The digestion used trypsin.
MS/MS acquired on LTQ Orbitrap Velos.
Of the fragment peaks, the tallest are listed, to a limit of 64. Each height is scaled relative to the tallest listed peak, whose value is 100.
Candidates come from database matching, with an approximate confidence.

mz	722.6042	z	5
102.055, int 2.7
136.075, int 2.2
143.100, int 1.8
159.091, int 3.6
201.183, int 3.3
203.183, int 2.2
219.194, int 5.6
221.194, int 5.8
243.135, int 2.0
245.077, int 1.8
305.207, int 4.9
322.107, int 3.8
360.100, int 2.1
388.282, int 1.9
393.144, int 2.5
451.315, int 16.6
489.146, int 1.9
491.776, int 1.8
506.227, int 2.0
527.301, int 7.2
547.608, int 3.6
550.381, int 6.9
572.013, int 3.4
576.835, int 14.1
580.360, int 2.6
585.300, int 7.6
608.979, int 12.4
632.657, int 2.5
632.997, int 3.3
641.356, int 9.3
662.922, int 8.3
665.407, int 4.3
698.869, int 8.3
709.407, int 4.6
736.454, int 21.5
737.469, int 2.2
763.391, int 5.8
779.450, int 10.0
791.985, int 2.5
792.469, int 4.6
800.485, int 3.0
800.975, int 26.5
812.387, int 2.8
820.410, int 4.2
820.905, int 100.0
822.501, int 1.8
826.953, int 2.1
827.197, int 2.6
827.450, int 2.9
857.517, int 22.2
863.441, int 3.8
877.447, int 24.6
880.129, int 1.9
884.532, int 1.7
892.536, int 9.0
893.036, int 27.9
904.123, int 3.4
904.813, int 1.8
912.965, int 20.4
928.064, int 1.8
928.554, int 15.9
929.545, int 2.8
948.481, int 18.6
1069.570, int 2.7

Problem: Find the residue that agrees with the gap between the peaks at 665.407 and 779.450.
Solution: The peaks are 114.043 apart, matching asparagine (N) with residue mass 114.043.

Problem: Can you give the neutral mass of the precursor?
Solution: 3607.985 Da; that is (m/z − 1.00728) times 5.

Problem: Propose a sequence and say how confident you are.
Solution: (itraq8)-ILAEHNAVEDEDIAALEFK(itraq8)INDVK(itraq8) - 0.99

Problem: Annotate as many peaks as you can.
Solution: {"imm. E": 102.055, "internal LE": 243.135, "internal ED": 245.077, "internal DED": 360.100, "y1": 451.315, "internal EDED": 489.146, "b7(2+)": 527.301, "y2": 550.381, "y9(3+)": 572.013, "b8(2+)": 576.835, "b9(2+)": 641.356, "y6(2+)": 662.922, "y3": 665.407, "b10(2+)": 698.869, "y7(2+)": 736.454, "b11(2+)": 763.391, "y4": 779.450, "y8-NH3(2+)": 792.469, "y8(2+)": 800.975, "b12-NH3(2+)": 812.387, "b12(2+)": 820.905, "internal LEFK(itraq8)": 822.501, "y9(2+)": 857.517, "b13(2+)": 877.447, "y10-NH3(2+)": 884.532, "y5": 892.536, "y10(2+)": 893.036, "b14(2+)": 912.965, "y11(2+)": 928.554, "b15(2+)": 948.481}

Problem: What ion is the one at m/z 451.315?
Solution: The identity of the m/z 451.315 peak is y1: the last residue (K), charge 1+.